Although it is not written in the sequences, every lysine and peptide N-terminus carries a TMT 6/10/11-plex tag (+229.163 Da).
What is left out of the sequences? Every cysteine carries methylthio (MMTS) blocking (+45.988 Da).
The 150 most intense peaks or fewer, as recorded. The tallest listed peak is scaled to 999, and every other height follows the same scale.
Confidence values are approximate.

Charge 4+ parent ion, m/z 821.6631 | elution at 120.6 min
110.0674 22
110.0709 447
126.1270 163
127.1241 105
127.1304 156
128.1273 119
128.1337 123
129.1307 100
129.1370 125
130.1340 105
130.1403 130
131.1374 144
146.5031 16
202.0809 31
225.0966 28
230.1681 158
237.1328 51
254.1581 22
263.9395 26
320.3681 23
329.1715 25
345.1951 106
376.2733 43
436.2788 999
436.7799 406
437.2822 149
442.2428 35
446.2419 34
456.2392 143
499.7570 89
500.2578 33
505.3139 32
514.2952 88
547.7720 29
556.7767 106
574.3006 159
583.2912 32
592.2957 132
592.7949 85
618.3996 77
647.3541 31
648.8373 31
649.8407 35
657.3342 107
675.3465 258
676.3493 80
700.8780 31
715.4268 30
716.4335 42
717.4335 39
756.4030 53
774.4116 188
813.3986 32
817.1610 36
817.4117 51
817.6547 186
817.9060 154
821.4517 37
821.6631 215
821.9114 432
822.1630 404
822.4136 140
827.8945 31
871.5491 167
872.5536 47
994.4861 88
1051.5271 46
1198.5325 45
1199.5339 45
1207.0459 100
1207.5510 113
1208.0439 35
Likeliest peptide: DTQTVHSNALNEDTQDELGDPRLEK
Assignment confidence: very strong, 99%
Alternative assignments: none in contention
Modifications: only the fixed ones | Precursor mass error: -4.2 ppm | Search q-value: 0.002 | Source protein: Alpha-2-macroglobulin receptor-associated protein (Lrpap1, Q99068) | Protein positions: 132-156 | Neutral mass: 3282.623 Da | Order not shown by the fragments: N11-D13, T14-Q15, D16-D20, P21-R22
Peak labels:
| m/z | ion |
|---|---|
| 110.0709 | imm(H) |
| 126.1270 | tag reporter |
| 127.1241 | tag reporter |
| 127.1304 | tag reporter |
| 128.1273 | tag reporter |
| 128.1337 | tag reporter |
| 129.1307 | tag reporter |
| 129.1370 | tag reporter |
| 130.1340 | tag reporter |
| 130.1403 | tag reporter |
| 131.1374 | tag reporter |
| 202.0809 | SN internal |
| 225.0966 | HS internal |
| 230.1681 | tag ion |
| 237.1328 | VH internal |
| 254.1581 | PR internal |
| 345.1951 | b1+ |
| 376.2733 | y1+ |
| 436.2788 | y5++ |
| 436.7799 | y5++ isotope |
| 437.2822 | y5++ 2nd isotope |
| 446.2419 | b2+ |
| 456.2392 | b6++ |
| 499.7570 | b7++ |
| 500.2578 | b7++ isotope |
| 505.3139 | y2+ |
| 547.7720 | b8-H2O++ |
| 556.7767 | b8++ |
| 574.3006 | b3+ |
| 583.2912 | b9-H2O++ |
| 592.2957 | b9++ |
| 592.7949 | b9++ isotope |
| 618.3996 | y3+ |
| 647.3541 | a4+ |
| 648.8373 | b10++ |
| 657.3342 | b4-H2O+ |
| 675.3465 | b4+ |
| 676.3493 | b4+ isotope |
| 700.8780 | y10++ |
| 756.4030 | b5-H2O+ |
| 774.4116 | b5+ |
| 817.1610 | precursor-H2O++++ |
| 817.4117 | precursor-NH3++++ |
| 821.6631 | precursor++++ |
| 821.9114 | precursor++++ isotope |
| 822.1630 | precursor++++ 2nd isotope |
| 822.4136 | precursor++++ 3rd isotope |
| 827.8945 | b13++ |
| 871.5491 | y5+ |
| 872.5536 | y5+ isotope |
| 994.4861 | y15++ |
| 1198.5325 | b20-NH3++ |
| 1207.0459 | b20++ |
| 1207.5510 | b20++ isotope |
| 1208.0439 | b20++ 2nd isotope |

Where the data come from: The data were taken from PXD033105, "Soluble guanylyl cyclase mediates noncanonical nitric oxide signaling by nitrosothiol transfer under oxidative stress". The study covers Mus musculus and Rattus norvegicus. Proteins were proteolysed with trypsin. Tandem mass spectra were obtained on Q Exactive HF.